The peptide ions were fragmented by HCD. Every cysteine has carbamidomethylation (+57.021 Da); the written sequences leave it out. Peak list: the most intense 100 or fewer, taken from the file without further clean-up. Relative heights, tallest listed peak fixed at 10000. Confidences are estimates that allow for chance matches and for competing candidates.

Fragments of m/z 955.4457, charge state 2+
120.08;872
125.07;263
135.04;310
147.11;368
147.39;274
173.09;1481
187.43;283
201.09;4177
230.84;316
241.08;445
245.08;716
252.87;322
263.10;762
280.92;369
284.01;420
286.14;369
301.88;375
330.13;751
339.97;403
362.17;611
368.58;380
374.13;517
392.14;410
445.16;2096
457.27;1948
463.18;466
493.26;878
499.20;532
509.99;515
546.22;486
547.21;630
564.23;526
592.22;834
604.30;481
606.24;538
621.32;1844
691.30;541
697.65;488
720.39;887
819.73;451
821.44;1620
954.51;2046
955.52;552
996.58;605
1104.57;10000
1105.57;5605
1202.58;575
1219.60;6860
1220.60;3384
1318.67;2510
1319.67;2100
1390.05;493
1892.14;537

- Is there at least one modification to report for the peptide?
  No, none.

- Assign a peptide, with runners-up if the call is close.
  AEEDFVDPWTVQTSSAK
Confidence: 99%
Competing matches: none

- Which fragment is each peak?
  120.08 (imm. F), 147.11 (y1), 173.09 (a2), 201.09 (b2), 245.08 (internal ED), 263.10 (internal DF), 330.13 (b3), 362.17 (internal DFV), 392.14 (internal EDF), 445.16 (b4), 493.26 (y5), 564.23 (a5), 592.22 (b5), 604.30 (y6-NH3), 621.32 (y6), 691.30 (b6), 720.39 (y7), 821.44 (y8), 1104.57 (y10), 1105.57 (y10 M+1), 1202.58 (y11-NH3), 1219.60 (y11), 1220.60 (y11 M+1), 1318.67 (y12), 1319.67 (y12 M+1)